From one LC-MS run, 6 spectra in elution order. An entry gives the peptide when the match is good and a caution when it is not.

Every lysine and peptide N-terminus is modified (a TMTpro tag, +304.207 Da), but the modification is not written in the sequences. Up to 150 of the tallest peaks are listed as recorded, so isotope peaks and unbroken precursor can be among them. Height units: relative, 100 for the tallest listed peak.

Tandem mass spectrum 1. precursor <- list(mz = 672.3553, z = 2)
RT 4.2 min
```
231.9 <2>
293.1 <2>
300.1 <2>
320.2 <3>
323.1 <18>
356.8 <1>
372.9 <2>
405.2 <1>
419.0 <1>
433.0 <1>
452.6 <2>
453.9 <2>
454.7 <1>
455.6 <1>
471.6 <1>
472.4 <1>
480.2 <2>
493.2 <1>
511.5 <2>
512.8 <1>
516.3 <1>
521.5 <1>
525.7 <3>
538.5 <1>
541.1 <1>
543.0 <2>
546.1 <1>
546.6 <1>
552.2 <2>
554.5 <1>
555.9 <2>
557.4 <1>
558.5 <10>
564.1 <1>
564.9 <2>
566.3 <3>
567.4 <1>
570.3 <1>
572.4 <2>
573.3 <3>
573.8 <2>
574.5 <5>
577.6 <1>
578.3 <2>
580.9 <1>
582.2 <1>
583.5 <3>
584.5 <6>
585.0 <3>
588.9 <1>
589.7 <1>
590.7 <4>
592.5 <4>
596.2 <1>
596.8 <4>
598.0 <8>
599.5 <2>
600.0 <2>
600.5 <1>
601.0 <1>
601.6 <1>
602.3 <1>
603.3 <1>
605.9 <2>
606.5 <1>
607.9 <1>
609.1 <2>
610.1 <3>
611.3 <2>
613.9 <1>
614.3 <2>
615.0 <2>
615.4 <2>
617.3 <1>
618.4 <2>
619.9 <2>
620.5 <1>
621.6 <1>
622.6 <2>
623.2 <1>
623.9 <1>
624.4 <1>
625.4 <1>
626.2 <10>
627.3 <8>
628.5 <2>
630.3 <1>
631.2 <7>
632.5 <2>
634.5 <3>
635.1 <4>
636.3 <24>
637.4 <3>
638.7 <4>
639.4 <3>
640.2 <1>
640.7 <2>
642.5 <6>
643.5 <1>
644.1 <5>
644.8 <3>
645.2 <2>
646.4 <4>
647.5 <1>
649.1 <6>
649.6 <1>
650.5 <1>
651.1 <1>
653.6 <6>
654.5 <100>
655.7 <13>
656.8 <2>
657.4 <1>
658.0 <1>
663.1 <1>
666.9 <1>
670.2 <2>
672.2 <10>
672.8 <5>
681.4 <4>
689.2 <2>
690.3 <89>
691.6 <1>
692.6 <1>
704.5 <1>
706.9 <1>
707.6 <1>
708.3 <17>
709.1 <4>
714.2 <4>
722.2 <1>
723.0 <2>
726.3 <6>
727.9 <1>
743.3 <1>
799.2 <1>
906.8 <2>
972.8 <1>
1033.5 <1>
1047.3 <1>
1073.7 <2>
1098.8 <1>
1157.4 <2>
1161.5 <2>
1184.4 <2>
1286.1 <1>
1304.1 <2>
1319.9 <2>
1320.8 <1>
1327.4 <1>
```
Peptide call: no reliable match
Neutral mass: 1342.696 Da

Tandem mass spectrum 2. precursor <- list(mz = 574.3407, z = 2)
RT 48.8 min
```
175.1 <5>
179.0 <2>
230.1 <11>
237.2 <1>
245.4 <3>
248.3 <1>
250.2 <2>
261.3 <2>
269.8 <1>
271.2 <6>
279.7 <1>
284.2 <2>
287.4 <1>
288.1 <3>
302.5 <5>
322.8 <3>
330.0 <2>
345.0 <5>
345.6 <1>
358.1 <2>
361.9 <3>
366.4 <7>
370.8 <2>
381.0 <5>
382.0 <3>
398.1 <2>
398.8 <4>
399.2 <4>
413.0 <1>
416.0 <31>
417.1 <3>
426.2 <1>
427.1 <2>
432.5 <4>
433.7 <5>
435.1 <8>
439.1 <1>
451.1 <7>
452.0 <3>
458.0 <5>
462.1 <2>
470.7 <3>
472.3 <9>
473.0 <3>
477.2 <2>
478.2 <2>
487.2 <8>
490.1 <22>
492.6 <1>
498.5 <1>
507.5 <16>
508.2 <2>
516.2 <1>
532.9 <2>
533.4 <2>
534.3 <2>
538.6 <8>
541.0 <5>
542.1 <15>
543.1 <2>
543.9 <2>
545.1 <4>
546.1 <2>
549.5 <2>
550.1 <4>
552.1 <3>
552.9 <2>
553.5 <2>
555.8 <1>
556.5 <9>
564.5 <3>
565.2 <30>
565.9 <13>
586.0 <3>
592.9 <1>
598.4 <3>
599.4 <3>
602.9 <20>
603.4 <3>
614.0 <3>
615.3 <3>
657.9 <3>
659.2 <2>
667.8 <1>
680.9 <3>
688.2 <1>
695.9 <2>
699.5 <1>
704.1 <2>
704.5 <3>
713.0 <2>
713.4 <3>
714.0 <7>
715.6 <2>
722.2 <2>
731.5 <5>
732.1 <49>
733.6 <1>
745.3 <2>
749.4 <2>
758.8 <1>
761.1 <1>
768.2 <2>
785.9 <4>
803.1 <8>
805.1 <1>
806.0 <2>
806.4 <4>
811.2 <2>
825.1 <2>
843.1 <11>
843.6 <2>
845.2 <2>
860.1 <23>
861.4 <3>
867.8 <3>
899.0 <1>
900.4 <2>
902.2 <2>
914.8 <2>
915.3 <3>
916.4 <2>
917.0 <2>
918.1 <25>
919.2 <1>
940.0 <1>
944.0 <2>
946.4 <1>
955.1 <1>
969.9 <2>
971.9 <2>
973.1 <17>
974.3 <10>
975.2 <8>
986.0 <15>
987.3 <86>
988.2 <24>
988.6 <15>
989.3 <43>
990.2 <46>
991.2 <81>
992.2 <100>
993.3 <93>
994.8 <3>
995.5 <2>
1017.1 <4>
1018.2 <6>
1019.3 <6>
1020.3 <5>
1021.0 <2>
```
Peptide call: GQLEQLR
Match probability: 70%
Other contenders: -
Neutral mass: 1146.667 Da
Peaks accounted for: 732.1: b4, 416.0: y3, 565.2: parent-H2O^2+, 860.1: b5, 490.1: b2, 602.9: b3, 973.1: b6, 565.9: parent-NH3^2+, 843.1: b5-NH3, 974.3: b6 iso1, 545.1: y4, 473.0: b2-NH3, 417.1: y3 iso1, 361.9: b1, 462.1: a2

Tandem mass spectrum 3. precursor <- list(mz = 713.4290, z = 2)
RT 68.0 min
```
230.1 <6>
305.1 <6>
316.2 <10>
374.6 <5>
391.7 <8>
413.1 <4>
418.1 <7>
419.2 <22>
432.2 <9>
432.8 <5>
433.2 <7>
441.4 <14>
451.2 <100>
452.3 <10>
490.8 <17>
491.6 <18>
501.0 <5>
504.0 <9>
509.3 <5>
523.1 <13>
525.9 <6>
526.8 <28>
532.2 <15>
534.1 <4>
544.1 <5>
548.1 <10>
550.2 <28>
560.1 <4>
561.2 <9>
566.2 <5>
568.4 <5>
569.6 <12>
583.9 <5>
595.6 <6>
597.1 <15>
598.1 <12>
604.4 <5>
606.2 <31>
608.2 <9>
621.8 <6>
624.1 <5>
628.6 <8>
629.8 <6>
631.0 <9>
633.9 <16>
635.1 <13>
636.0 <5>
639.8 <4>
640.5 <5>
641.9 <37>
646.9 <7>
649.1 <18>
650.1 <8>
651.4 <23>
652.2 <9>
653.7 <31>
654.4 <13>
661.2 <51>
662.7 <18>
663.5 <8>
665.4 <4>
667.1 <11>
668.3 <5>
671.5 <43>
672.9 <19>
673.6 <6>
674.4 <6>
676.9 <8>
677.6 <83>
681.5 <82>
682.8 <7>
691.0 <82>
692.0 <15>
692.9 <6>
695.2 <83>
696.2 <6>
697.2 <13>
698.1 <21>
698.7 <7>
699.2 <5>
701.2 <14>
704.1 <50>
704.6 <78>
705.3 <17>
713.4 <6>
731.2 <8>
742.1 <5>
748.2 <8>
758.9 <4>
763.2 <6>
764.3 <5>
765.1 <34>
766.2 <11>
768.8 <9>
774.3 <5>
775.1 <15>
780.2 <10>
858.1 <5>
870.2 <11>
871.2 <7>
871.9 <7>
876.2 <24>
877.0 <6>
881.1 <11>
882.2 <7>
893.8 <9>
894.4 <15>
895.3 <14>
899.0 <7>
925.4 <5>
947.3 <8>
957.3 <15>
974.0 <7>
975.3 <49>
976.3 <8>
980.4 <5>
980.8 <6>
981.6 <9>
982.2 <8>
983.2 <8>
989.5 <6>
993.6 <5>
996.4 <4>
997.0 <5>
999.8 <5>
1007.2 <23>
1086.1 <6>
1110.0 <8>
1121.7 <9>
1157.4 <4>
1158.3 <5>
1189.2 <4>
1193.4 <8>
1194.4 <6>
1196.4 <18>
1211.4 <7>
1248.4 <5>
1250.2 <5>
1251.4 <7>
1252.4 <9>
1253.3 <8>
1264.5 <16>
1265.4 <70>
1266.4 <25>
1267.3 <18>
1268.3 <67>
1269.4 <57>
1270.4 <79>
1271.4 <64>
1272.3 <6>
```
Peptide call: NIENSLK
Match probability: 50%
Other contenders: -
Neutral mass: 1424.843 Da
Peaks accounted for: 451.2: y1, 704.6: parent-H2O^2+, 661.2: b3, 975.3: b6, 765.1: y4, 1007.2: y6, 651.4: y3, 419.2: b1, 532.2: b2, 957.3: b6-H2O, 775.1: b4, 894.4: y5, 766.2: y4 iso1, 452.3: y1 iso1, 652.2: y3 iso1, 504.0: a2 or y6^2+, 976.3: b6 iso1, 989.5: y6-H2O

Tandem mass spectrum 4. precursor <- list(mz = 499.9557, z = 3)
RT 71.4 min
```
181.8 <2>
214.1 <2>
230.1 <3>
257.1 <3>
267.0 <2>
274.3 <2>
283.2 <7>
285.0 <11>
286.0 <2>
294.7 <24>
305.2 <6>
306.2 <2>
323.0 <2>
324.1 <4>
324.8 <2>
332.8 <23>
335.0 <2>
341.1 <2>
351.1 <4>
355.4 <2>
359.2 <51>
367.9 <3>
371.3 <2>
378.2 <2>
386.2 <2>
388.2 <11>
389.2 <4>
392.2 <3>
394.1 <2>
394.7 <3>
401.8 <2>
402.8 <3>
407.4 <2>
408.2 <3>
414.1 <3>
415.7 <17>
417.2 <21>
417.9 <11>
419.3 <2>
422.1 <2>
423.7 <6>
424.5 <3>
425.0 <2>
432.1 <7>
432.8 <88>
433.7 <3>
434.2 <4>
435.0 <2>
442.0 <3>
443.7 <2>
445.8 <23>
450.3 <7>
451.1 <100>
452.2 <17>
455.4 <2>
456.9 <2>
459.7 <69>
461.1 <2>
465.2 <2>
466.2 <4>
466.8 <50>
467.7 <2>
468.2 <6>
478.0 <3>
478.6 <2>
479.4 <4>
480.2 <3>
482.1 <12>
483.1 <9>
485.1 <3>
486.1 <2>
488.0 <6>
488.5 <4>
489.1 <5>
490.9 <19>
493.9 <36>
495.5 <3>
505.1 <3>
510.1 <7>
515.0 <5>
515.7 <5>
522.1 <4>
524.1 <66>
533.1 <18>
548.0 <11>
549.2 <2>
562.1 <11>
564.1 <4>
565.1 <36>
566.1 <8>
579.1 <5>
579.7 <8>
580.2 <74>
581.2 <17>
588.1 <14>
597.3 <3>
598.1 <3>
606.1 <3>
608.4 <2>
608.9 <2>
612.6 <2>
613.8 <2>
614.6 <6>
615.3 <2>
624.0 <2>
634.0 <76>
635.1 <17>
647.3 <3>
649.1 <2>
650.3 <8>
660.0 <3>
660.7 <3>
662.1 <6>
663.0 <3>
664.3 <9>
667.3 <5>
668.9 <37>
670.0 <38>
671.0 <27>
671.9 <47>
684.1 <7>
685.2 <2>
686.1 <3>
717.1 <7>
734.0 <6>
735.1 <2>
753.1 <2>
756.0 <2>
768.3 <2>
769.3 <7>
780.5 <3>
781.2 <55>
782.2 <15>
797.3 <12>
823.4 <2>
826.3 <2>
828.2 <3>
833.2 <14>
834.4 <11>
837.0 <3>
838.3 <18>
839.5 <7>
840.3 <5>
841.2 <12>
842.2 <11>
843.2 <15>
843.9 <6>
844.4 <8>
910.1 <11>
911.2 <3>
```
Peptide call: ELSFHEK
Match probability: 35%
Other contenders: -
Neutral mass: 1496.845 Da
Peaks accounted for: 451.1: y1, 432.8: y4^2+, 634.0: b3, 580.2: y2, 459.7: b5^2+, 524.1: b6^2+, 781.2: b4, 359.2: y3^2+, 493.9: parent-H2O^3+, 533.1: y6^2+, 581.2: y2 iso1, 635.1: b3 iso1, 452.2: y1 iso1, 782.2: b4 iso1, 562.1: y2-H2O

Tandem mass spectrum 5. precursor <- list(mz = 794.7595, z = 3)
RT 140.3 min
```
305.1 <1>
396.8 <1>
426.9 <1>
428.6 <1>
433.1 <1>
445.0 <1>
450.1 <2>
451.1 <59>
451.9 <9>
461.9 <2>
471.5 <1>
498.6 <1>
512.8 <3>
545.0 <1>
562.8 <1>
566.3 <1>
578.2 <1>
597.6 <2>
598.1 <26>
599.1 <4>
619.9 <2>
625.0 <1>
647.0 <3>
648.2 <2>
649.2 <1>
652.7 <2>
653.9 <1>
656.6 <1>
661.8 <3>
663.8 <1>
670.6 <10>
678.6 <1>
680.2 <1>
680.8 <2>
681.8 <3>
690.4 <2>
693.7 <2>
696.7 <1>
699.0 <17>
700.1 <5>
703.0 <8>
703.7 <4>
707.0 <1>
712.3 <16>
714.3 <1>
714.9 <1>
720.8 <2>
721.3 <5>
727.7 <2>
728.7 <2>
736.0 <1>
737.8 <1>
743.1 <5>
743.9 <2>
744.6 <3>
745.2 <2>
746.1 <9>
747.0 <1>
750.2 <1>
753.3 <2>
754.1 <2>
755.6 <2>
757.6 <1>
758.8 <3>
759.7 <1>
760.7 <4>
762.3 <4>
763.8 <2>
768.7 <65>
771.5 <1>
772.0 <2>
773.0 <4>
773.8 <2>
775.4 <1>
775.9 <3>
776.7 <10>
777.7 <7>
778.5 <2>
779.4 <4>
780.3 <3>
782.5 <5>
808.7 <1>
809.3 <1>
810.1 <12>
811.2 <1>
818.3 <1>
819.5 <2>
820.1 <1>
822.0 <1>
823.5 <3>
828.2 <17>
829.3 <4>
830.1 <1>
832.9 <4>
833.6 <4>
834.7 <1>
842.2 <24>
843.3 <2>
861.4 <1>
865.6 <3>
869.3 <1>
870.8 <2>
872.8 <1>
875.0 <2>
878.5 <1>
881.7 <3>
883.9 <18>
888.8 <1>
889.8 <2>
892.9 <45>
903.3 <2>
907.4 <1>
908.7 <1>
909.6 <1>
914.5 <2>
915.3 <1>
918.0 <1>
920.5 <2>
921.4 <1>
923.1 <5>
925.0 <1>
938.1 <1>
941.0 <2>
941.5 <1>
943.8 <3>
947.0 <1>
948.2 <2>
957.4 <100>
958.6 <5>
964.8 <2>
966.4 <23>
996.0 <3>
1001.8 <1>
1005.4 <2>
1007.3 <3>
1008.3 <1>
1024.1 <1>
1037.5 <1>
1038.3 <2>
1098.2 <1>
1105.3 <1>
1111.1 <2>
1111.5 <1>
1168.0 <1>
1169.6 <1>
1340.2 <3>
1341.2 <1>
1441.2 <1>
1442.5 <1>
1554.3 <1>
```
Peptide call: NEVVSYDQTTLETFK
Match probability: 99%
Other contenders: -
Modified residues: only the fixed ones
Monoisotopic mass: 2381.2612 Da
Mass error: -1.9 ppm
Neutral mass: 2381.257 Da
Peaks accounted for: 957.4: b14-H2O^2+, 768.7: b11-H2O^2+, 451.1: y1, 892.9: b13^2+, 598.1: y2, 842.2: b12^2+, 966.4: b14^2+, 883.9: b13-H2O^2+, 699.0: y3, 828.2: y4, 712.3: b10-H2O^2+, 670.6: b9^2+, 451.9: y1 iso1, 746.1: b4, 700.1: y3 iso1, 721.3: b10^2+, 599.1: y2 iso1, 829.3: y4 iso1, 647.0: b3, 661.8: b9-H2O^2+, 1340.2: b9, 747.0: b4 iso1, 1341.2: b9 iso1

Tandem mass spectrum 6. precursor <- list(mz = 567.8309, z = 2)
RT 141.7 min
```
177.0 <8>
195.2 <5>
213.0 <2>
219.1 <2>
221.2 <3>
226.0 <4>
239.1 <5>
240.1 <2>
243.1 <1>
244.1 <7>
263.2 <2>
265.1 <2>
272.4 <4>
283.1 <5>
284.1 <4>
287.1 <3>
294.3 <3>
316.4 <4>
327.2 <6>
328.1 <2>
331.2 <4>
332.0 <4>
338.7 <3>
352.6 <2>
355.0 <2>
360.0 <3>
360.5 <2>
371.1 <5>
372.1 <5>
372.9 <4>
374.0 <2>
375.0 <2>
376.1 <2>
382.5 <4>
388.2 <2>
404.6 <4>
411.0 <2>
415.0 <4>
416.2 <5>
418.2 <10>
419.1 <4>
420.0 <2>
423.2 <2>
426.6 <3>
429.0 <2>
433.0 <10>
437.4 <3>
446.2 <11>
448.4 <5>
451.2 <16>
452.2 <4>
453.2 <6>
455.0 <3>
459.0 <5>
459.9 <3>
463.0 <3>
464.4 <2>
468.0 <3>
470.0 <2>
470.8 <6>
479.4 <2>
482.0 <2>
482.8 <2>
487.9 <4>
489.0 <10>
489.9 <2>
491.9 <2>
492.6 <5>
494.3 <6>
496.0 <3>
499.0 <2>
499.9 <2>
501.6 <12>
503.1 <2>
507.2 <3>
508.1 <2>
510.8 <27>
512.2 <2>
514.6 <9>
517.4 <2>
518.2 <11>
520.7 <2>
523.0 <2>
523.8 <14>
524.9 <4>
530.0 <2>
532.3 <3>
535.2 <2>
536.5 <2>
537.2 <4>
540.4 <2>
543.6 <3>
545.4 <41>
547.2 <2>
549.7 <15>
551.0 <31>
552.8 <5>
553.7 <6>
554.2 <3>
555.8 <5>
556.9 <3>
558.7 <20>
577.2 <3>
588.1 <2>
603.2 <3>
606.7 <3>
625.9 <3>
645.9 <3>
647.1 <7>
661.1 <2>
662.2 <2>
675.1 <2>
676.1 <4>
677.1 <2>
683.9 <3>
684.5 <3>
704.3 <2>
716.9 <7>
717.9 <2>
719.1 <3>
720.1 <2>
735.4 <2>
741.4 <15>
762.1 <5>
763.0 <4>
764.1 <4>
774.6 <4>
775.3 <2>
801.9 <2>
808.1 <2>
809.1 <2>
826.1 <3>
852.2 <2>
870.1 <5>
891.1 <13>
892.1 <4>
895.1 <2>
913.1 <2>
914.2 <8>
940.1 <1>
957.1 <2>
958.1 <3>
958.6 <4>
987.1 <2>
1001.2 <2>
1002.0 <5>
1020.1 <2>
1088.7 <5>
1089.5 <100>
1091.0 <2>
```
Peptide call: unassigned
Neutral mass: 1133.647 Da

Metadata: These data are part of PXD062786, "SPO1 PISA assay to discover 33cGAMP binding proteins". The sample analysed here came from Bacillus phage SPO1. The study asks which proteins in Bacillus phage SPO1-infected cell lysate bind the bacterial immune signal 3′3′-cGAMP, as part of discovering the anti-CBASS protein Acb4. Lysates were incubated with buffer, 3′3′-cGAMP or 3′3′-cGG, heated across a temperature gradient, and the soluble proteins were compared by TMT-multiplexed proteome integral solubility alteration (PISA) proteomics. Digestion of the proteins employed trypsin. Instrument and fragmentation method: Orbitrap Eclipse, CID. The fragment scans are low resolution (about ±0.5 m/z).